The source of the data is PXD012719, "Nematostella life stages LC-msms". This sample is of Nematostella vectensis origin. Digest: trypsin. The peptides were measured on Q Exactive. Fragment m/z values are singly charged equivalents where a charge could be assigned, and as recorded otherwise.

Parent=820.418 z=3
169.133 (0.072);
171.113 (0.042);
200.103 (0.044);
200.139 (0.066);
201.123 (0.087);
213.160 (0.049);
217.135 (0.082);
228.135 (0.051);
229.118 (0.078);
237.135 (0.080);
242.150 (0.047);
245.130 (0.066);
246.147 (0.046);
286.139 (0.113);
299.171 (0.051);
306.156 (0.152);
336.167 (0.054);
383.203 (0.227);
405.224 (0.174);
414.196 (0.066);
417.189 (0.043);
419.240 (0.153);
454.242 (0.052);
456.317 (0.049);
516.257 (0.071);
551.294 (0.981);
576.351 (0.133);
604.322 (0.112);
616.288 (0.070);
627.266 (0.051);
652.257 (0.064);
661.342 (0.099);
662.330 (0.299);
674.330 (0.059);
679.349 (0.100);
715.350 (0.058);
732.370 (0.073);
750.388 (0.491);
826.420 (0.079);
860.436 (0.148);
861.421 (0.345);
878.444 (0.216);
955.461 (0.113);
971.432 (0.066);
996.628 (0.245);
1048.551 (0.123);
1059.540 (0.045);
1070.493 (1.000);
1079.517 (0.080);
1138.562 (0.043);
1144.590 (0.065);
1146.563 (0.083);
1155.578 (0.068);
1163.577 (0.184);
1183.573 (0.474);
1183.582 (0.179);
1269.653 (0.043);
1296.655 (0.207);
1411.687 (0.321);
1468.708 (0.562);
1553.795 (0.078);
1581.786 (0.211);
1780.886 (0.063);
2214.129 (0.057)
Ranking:
- VYRPFYEDILDGLQAQPAHVQ - almost certain
Modifications: none
Calculated mass: 2458.2281 Da
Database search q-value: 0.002
Species: Nematostella vectensis
Measured neutral mass: 2458.232 Da
Explained peaks:
y2: 246.15
y3: 383.20
y4: 454.24
y5: 551.29
y6: 679.35
y7: 750.39
y8: 878.44
y10: 1048.55
y11: 1163.58
b3: 419.24
b6: 826.42
b7: 955.46
b8: 1070.49
b9: 1183.58
b10: 1296.66
b11: 1411.69
b12: 1468.71
b13: 1581.79
b15: 1780.89
y2-H2O: 228.14
y2-NH3: 229.12
y6-NH3: 662.33
y8-NH3: 861.42
y10-NH3(2+): 516.26
y11-NH3: 1146.56
b2-H2O: 245.13
a9: 1155.58
a13: 1553.80
internal GL: 171.11
internal QA: 200.10
internal HV: 237.14
internal LQ: 242.15
internal LDG: 286.14
internal GLQ: 299.17
internal PAH: 306.16
internal PAHV: 405.22
internal DGLQ: 414.20
internal PFYED: 652.26